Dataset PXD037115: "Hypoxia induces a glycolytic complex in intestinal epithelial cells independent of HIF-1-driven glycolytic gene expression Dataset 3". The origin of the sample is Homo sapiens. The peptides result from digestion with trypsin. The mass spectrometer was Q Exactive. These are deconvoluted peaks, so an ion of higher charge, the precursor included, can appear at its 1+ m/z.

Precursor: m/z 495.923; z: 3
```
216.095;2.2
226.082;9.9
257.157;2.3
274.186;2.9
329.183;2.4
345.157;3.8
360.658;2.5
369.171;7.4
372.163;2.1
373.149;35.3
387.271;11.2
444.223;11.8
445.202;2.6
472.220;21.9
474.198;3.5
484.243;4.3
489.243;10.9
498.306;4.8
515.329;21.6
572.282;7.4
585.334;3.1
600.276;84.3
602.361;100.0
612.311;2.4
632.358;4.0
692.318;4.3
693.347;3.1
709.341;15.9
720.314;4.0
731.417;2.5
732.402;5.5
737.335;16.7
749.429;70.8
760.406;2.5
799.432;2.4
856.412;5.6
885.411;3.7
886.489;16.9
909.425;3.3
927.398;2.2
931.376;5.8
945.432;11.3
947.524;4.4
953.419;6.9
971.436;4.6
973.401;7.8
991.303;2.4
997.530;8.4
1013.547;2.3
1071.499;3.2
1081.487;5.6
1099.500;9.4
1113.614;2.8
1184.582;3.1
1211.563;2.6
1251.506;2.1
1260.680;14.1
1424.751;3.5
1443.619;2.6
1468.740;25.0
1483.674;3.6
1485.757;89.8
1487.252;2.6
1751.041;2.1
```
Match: QD[Dehydrated]FVQHFSQIVR
Probability: 0.85
Also possible: none
Modified residues: dehydration on D2; Chemical formula: C68H100N20O18; Theoretical neutral mass: 1484.7524 Da; Intensity explained: 80%; Bond coverage: 9 of 11; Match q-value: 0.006; Protein match: Farnesyl pyrophosphate synthase (FDPS, P14324)
Ions assigned: b2 226.082, y2 274.186, internal-SQI 329.183, a3 345.157, b6-NH3^2 360.658, b6^2 369.171, internal-HFS 372.163, b3 373.149, y3 387.271, a4 444.223, b4 472.220, y4-NH3 498.306, y4 515.329, a5 572.282, y5-NH3 585.334, b5 600.276, y5 602.361, a6 709.341, b6-NH3 720.314, y6-H2O 731.417, y6-NH3 732.402, b6 737.335, y6 749.429, y7 886.489, b8-H2O 953.419, b8 971.436, a9 1071.499, b9-H2O 1081.487, b9 1099.500, y9 1113.614, y10 1260.680, prec 1485.757